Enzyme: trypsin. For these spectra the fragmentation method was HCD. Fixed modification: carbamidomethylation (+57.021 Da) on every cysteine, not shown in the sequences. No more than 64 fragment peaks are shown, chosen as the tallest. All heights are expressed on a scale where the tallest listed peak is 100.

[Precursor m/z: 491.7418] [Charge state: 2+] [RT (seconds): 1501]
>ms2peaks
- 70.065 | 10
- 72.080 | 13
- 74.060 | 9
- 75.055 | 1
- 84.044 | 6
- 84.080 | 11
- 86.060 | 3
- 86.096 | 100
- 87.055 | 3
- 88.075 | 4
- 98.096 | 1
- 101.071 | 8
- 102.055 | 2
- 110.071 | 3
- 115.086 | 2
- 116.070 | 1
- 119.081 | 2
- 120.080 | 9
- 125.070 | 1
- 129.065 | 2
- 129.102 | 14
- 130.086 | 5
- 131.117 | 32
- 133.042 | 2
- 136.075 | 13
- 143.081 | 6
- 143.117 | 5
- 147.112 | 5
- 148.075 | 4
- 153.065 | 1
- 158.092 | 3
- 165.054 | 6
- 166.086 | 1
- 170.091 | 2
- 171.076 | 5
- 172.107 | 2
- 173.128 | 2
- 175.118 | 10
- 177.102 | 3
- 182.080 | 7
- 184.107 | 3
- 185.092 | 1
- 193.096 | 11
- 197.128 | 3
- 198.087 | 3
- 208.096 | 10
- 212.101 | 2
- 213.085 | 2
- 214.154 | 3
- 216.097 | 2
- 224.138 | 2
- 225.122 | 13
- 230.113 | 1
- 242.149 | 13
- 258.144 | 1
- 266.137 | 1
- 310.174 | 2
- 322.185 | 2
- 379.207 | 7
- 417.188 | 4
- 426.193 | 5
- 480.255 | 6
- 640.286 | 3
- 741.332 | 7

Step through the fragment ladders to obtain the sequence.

The neutral mass of the precursor (m/z 491.7418, 2+) is 981.469 Da.

Take water plus a proton (19.018) as the start and read the y series from the C-terminus:
y1 175.118: +156.100 = R
y2 322.185: +147.067 = F
y3 379.207: +57.022 = G
y4 480.255: +101.048 = T
y5 640.286: +160.031 = C(+57.02)
y6 741.332: +101.046 = T
From: last y ion; to: whole peptide (MH+); difference: 241.14 = tentatively L/I + Q, order unknown

What the steps support is [241.14 Da]TCTGFR; they leave the rest open.

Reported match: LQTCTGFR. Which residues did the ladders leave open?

The gap of 241.14 is LQ, calculated 241.143.
Whole peptide: calculated 981.470 Da, measured 981.469.

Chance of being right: 99%
Peak labels:
m/z 175.118: y1
m/z 322.185: y2
m/z 379.207: y3
m/z 480.255: y4
m/z 640.286: y5
m/z 741.332: y6
m/z 242.149: b2
m/z 158.092: y1-NH3
m/z 426.193: y7-H2O++
m/z 224.138: b2-H2O
m/z 225.122: b2-NH3
m/z 214.154: a2
m/z 212.101: int(QT-H2O)
m/z 230.113: int(QT)
m/z 74.060: immonium T
m/z 84.044: immonium Q-NH3
m/z 86.096: immonium L/I
m/z 101.071: immonium Q
m/z 120.080: immonium F
m/z 133.042: immonium C(cam)